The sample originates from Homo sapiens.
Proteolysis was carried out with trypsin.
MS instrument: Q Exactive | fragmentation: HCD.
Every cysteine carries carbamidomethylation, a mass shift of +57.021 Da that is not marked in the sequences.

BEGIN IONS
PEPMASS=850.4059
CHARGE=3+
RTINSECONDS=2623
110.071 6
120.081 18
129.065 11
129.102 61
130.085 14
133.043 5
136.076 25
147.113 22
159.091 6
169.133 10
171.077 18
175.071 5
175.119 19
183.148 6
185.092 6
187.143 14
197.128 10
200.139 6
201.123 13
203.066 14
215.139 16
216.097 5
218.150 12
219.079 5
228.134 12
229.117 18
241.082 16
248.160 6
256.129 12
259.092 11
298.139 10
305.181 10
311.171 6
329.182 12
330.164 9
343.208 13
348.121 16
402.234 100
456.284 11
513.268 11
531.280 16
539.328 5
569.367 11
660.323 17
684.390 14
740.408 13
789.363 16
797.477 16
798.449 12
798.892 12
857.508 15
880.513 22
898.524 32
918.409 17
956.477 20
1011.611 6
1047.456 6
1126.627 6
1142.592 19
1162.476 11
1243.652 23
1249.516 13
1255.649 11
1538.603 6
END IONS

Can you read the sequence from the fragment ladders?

The precursor's neutral mass is 2548.196 Da, given m/z 850.4059 and charge 3+.

Starting from water plus a proton (19.018), the y series reads from the C-terminus:
y1 147.113: +128.095 = K
y2 218.150: +71.037 = A
y3 305.181: +87.031 = S
y4 402.234: +97.053 = P
y5 531.280: +129.046 = E
y6 660.323: +129.043 = E
y7 789.363: +129.040 = E
y8 918.409: +129.046 = E
y9 1047.456: +129.047 = E
y10 1162.476: +115.020 = D
y11 1249.516: +87.040 = S
y? 1538.603: +289.087 = perhaps C(+57.02) + E (order unknown)
Whole peptide (MH+) minus the last y ion: 1010.60 = residues not identified by this step

Here is the b series, read from the N-terminus and starting from a proton (1.007):
b? 456.284: +455.277 = residues not identified by this step
b? 569.367: +113.083 = L/I
b? 684.390: +115.023 = D
b? 797.477: +113.087 = L/I
b? 898.524: +101.047 = T
b? 1011.611: +113.087 = L/I
b? 1126.627: +115.016 = D

Joining the ladders at b 1126.627 and y 1249.516: 174.07 = a gap consistent with S + S

So far the sequence reads {455.277}LDLTLD{174.07}SDEEEEEPSAK, with masses in place of the unread parts. I and L are not distinguished.

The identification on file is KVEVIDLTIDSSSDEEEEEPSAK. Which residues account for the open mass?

KVEV accounts for the 455.277 gap (calc. 455.274).
SS accounts for the 174.07 gap (calc. 174.064).
Whole peptide: calculated 2548.192 Da, measured 2548.196.

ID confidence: 99%
Labelled peaks:
147.113,y1
218.150,y2
305.181,y3
402.234,y4
531.280,y5
660.323,y6
789.363,y7
918.409,y8
1047.456,y9
1162.476,y10
1249.516,y11
1538.603,y14
456.284,b4
569.367,b5
684.390,b6
797.477,b7
898.524,b8
1011.611,b9
1126.627,b10
129.102,y1-H2O
130.085,y1-NH3
200.139,y2-H2O
201.123,y2-NH3
513.268,y5-H2O
880.513,b8-H2O
175.071,SS internal
185.092,PS internal
187.143,LT-CO internal
197.128,LT-H2O internal
203.066,DS internal
215.139,LT internal
229.117,VE internal
241.082,EE-H2O internal
256.129,PSA internal
259.092,EE internal
330.164,DLT internal